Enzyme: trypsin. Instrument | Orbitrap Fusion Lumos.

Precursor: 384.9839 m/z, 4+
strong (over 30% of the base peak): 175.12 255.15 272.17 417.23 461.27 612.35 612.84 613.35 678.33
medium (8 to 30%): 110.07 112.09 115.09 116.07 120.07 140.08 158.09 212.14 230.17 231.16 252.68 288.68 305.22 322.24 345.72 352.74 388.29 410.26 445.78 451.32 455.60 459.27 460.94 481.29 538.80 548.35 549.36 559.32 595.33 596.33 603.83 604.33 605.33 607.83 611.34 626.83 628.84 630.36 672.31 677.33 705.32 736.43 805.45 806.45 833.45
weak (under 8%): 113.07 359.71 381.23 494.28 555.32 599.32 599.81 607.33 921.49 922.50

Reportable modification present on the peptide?
Yes. Reportable: a TMTpro tag on the N-terminus and a TMTpro tag on K6.

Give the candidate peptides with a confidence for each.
{"[+304.2071]-RDAADK[+304.2071]PR": "99%"}

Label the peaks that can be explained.
imm. R-NH3 112.09; y1-NH3 158.09; y1 175.12; b1 2+ 231.16; y2-NH3 255.15; y2 272.17; b2 2+ 288.68; tag ion 305.22; y3 2+ 352.74; b4 2+ 359.71; y4 2+ 410.26; b5 2+ 417.23; y5 2+ 445.78; y6 2+ 481.29; y7 2+ 538.80; a2 548.35; b2-NH3 559.32; b3-NH3 630.36; a5 805.45; b5 833.45